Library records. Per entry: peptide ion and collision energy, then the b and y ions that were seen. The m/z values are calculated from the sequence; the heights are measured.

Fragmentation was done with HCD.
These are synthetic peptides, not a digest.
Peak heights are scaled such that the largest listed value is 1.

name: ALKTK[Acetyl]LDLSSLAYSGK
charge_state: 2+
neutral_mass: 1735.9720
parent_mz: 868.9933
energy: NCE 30
mz_array: [147.113,185.128,204.134,291.166,313.223,414.271,454.230,525.267,584.377,638.351,697.461,725.383,776.933,812.415,833.475,925.499,1040.526,1099.636,1153.610,1212.720,1283.757,1323.715,1424.763]
intensity_array: [0.150,0.090,0.260,0.550,0.100,0.190,0.410,0.330,0.220,0.130,0.220,0.170,1.000,0.290,0.110,0.280,0.630,0.180,0.560,0.130,0.160,0.400,0.570]
ann: ["y1","b2","y2","y3","b3","b4","y4","y5","b5","y6","b6","y7","y14^2","y8","y15^2","y9","y10","b10","y11","b11","b12","y12","y13"]

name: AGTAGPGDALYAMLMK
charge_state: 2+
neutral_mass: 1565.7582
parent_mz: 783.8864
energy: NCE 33
mz_array: [129.066,147.113,230.114,278.153,301.151,358.172,391.237,455.225,512.246,522.278,528.267,593.315,605.304,627.273,633.815,669.333,698.310,719.857,748.368,756.378,811.394,869.462,940.499,974.458,1045.495,1055.526,1112.548,1209.601,1266.622,1337.659]
intensity_array: [0.087,0.293,0.685,0.435,0.098,0.239,0.315,0.043,0.043,0.348,0.054,0.435,0.978,0.011,0.359,0.054,0.022,0.022,0.011,0.652,0.011,0.435,0.446,0.033,0.033,0.228,0.380,1.000,0.935,0.141]
ann: ["b2","y1","b3","y2","b4","b5","y3","b6","b7","y4","y9^2","y5","y11^2","b8","y12^2","y13^2","b9","y14^2","y15^2","y6","b10","y7","y8","b11","b12","y9","y10","y11","y12","y13"]

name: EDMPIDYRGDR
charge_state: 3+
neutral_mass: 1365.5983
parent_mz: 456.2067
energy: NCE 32
mz_array: [175.119,245.077,333.670,347.167,391.183,447.725,496.251,561.772,619.285,666.332,781.359,894.443]
intensity_array: [0.280,0.100,0.870,0.040,0.200,0.230,1.000,0.170,0.060,0.020,0.010,0.010]
ann: ["y1","b2","y5^2","y3","y6^2","y7^2","y8^2","y9^2","y10^2","y5","y6","y7"]

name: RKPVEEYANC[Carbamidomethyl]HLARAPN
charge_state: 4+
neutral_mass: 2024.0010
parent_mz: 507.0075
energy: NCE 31
mz_array: [133.061,191.632,230.114,241.166,285.203,301.151,305.687,370.208,389.720,429.540,451.740,457.252,462.219,469.735,481.325,487.259,499.914,526.756,528.289,544.280,562.275,575.627,599.306,610.367,624.296,641.373,643.807,692.825,708.328,739.410,772.849,778.432,1087.553]
intensity_array: [0.330,0.070,0.280,0.180,0.170,0.090,0.200,0.250,0.220,0.100,0.150,0.150,0.280,0.170,0.230,0.100,0.090,0.270,1.000,0.180,0.720,0.090,0.070,0.110,0.240,0.870,0.780,0.060,0.510,0.140,0.310,0.180,0.040]
ann: ["y1","b3^2","y2","b4^2","b2","y3","b5^2","b6^2","y7^2","y11^3","b7^2","y4","b11^3","y8^2","b4","b8^2","b12^3","y9^2","y5","b9^2","y10^2","b14^3","b15^3","b5","b10^2","y6","y11^2","b11^2","y12^2","b6","y13^2","y7","b9"]

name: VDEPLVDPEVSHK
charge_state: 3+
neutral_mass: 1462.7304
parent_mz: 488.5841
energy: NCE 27
mz_array: [147.113,215.103,284.172,344.145,348.687,371.204,406.201,441.198,455.735,470.272,512.277,554.282,560.803,599.315,625.325,653.350,682.838,696.367,768.377,811.394,910.463,1023.547,1120.600]
intensity_array: [0.030,0.460,0.040,0.110,0.450,0.090,0.120,0.060,0.050,0.090,0.070,0.210,1.000,0.060,0.060,0.040,0.090,0.600,0.030,0.350,0.230,0.060,0.040]
ann: ["y1","b2","y2","b3","y6^2","y3","y7^2","b4","y8^2","y4","y9^2","b5","y10^2","y5","y11^2","b6","y12^2","y6","b7","y7","y8","y9","y10"]

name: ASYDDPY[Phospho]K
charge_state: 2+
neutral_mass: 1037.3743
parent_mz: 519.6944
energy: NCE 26
mz_array: [147.113,159.076,322.140,390.142,437.167,440.660,484.176,487.195,552.194,602.222,717.249,880.312,892.276,967.344]
intensity_array: [0.020,0.360,0.020,0.040,0.070,0.700,0.190,0.780,0.040,0.530,1.000,0.810,0.010,0.230]
ann: ["y1","b2","b3","y2","b4","y6^2","y7^2","y3","b5","y4","y5","y6","b7","y7"]

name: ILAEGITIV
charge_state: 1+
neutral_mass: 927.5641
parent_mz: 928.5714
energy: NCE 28
mz_array: [227.175,231.170,298.213,332.218,427.255,445.302,484.277,502.324,597.361,631.366,698.408,702.403,811.492]
intensity_array: [0.138,0.046,0.138,0.077,0.169,0.015,1.000,0.031,0.539,0.077,0.600,0.062,0.215]
ann: ["b2","y2","b3","y3","b4","y4","b5","y5","b6","y6","b7","y7","b8"]

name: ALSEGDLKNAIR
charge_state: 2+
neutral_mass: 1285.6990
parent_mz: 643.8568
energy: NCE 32
mz_array: [175.119,185.128,272.160,288.203,357.735,359.240,401.203,415.248,443.759,473.283,508.280,551.796,573.251,601.378,608.338,714.462,814.430,829.489,886.510,928.473,1015.553,1102.585]
intensity_array: [0.230,0.380,0.140,0.050,0.060,0.060,0.030,0.050,0.220,0.250,0.190,1.000,0.040,0.260,0.240,0.310,0.020,0.150,0.480,0.030,0.190,0.530]
ann: ["y1","b2","b3","y2","y6^2","y3","b4","y7^2","y8^2","y4","y9^2","y10^2","b6","y5","y11^2","y6","b8","y7","y8","b9","y9","y10"]

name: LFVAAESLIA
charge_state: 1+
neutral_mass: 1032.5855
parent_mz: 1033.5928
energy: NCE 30
mz_array: [261.160,360.228,431.265,502.302,603.335,631.345,718.377,831.461]
intensity_array: [1.000,0.790,0.760,0.550,0.180,0.450,0.630,0.230]
ann: ["b2","b3","b4","b5","y6","b6","b7","b8"]

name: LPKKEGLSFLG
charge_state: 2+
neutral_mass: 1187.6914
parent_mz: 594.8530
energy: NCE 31
mz_array: [189.123,211.144,336.192,339.239,383.745,423.224,489.785,500.795,538.311,557.337,653.398,766.482,850.467,853.514,978.562,1000.583,1075.615]
intensity_array: [0.270,0.160,0.050,0.040,0.020,0.020,0.100,1.000,0.940,0.520,0.050,0.110,0.140,0.080,0.200,0.360,0.110]
ann: ["y2","b2","y3","b3","b7^2","y4","y9^2","b9^2","y10^2","b10^2","b6","b7","y8","b8","y9","b9","y10"]

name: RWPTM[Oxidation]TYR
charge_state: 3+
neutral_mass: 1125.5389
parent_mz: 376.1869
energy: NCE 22
mz_array: [175.119,220.119,220.624,271.148,293.636,338.182,343.188,344.665,392.687,439.230,440.240,541.288,586.265,687.313,688.324]
intensity_array: [0.110,0.020,0.040,0.080,0.050,0.330,0.680,0.050,0.070,1.000,0.170,0.230,0.490,0.060,0.060]
ann: ["y1","y3^2","b3^2","b4^2","y4^2","y2","b2","b5^2","y6^2","y3","b3","b4","y4","y5","b5"]

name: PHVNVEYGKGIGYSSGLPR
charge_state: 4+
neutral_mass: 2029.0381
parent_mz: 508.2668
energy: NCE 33
mz_array: [136.589,175.119,193.132,224.619,235.119,265.158,272.172,274.153,308.674,334.187,338.674,385.256,442.277,448.230,475.259,495.256,501.253,528.279,529.309,541.275,547.299,567.817,596.328,597.817,599.316,616.341,626.328,645.002,676.341,677.859,707.859,742.381,751.375,779.405,823.402,836.426,839.405,896.426,949.510,1006.532,1024.521,1081.542]
intensity_array: [0.020,0.150,0.010,0.040,0.560,0.060,0.630,0.010,0.030,0.140,0.020,0.180,1.000,0.330,0.020,0.020,0.020,0.030,0.890,0.080,0.400,0.040,0.050,0.030,0.020,0.400,0.180,0.100,0.270,0.090,0.040,0.060,0.020,0.020,0.020,0.100,0.130,0.080,0.020,0.080,0.020,0.040]
ann: ["y2^2","y1","y3^2","b4^2","b2","y5^2","y2","b5^2","y6^2","b3","b6^2","y3","y4","b4","y9^2","y14^3","b14^3","y15^3","y5","b10^2","b5","y11^2","y12^2","b11^2","y17^3","y6","b12^2","y18^3","b6","y13^2","b13^2","y14^2","b14^2","y7","b16^2","y8","b7","b8","y9","y10","b9","b10"]

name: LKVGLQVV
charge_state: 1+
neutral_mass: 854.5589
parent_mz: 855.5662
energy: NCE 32
mz_array: [118.086,217.155,242.186,341.255,345.213,458.297,511.360,515.319,614.387,639.419,738.487,742.482]
intensity_array: [0.070,0.040,0.460,0.420,0.160,0.040,0.470,0.050,0.250,0.800,1.000,0.220]
ann: ["y1","y2","b2","b3","y3","y4","b5","y5","y6","b6","b7","y7"]

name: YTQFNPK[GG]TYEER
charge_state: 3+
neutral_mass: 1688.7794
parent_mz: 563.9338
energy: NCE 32
mz_array: [175.119,265.118,304.162,393.177,433.204,470.230,518.757,540.245,575.778,596.267,649.312,654.288,697.315,713.341,751.341,763.865,939.453,1036.506,1150.549,1297.617]
intensity_array: [0.110,0.140,0.220,0.060,0.120,0.030,1.000,0.040,0.050,0.310,0.020,0.080,0.890,0.010,0.020,0.020,0.100,0.370,0.110,0.060]
ann: ["y1","b2","y2","b3","y3","y6^2","y7^2","b4","y8^2","y4","y9^2","b5","y5","y10^2","b6","y11^2","y6","y7","y8","y9"]